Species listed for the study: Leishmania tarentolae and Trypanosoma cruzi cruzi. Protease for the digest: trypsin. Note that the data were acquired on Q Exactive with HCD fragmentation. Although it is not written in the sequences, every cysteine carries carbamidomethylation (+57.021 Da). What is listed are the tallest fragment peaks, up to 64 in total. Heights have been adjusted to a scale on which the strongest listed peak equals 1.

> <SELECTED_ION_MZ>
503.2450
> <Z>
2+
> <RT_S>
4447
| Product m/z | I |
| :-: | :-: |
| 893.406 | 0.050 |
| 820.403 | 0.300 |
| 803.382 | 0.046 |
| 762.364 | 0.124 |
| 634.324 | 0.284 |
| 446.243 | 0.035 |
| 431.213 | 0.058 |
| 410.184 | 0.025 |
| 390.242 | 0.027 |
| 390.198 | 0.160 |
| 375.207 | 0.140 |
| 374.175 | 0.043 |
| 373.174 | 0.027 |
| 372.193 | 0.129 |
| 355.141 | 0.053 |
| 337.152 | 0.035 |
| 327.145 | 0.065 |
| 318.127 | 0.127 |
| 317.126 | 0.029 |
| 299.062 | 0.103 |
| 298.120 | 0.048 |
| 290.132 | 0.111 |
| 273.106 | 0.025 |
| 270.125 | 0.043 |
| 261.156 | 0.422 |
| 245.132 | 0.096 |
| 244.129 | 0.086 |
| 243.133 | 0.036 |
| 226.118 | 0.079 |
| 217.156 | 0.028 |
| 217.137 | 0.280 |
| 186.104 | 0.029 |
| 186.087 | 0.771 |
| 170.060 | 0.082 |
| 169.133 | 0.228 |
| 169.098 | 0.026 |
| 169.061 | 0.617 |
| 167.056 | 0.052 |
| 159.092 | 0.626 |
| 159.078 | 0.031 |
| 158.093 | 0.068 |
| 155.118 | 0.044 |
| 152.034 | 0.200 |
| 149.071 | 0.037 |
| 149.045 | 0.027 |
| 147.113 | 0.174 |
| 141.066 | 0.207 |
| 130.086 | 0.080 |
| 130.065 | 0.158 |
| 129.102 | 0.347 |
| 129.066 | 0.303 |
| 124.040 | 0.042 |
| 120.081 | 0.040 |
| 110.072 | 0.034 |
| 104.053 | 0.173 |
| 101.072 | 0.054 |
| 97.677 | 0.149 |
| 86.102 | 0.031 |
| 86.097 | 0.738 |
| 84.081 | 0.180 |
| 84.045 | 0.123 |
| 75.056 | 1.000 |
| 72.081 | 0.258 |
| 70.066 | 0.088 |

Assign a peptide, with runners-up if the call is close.
- GQWMLENK	99%

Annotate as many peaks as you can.
b2 at 186.087 | immonium L/I at 86.097 | immonium W at 159.092 | b2-17 at 169.061 | y2 at 261.156 | y1-18 at 129.102 | y6 at 820.403 | y5 at 634.324 | int(ML-28) at 217.137 | immonium K-17 at 84.081 | y1 at 147.113 | immonium M at 104.053 | y3 at 390.198 | int(WM) at 318.127 | immonium E-18 at 84.045 | int(WM-28) at 290.132 | int(ML) at 245.132 | y2-17 at 244.129 | y1-17 at 130.086 | a2 at 158.093 | int(WML) at 431.213 | immonium Q at 101.072 | b3-17 at 355.141 | y6-17 at 803.382 | int(MLE) at 374.175 | int(LE) at 243.133 | y3-17 at 373.174